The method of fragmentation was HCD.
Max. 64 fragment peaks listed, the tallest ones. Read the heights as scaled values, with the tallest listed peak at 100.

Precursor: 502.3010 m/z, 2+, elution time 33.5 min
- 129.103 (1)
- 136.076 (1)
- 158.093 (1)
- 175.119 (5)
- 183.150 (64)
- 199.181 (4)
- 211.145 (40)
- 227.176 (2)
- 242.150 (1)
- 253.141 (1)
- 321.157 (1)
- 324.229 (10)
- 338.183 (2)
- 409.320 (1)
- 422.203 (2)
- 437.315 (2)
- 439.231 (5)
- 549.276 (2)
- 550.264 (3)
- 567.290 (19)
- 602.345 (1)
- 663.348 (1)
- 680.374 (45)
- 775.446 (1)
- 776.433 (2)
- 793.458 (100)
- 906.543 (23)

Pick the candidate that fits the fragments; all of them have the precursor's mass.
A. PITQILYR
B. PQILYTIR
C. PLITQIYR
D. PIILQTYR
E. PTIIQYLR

D

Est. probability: 99%
Ion assignments: 793.458 is y6, 183.150 is a2, 680.374 is y5, 211.145 is b2, 906.543 is y7, 567.290 is y4, 324.229 is b3, 439.231 is y3, 175.119 is y1, 199.181 is int(II-CO), 550.264 is y4-NH3, 776.433 is y6-NH3, 338.183 is y2, 227.176 is int(II), 422.203 is y3-NH3, 549.276 is y4-H2O, 437.315 is b4, 321.157 is y2-NH3, 663.348 is y5-NH3, 136.076 is imm Y, 158.093 is y1-NH3, 409.320 is a4, 775.446 is y6-H2O, 242.150 is int(LQ)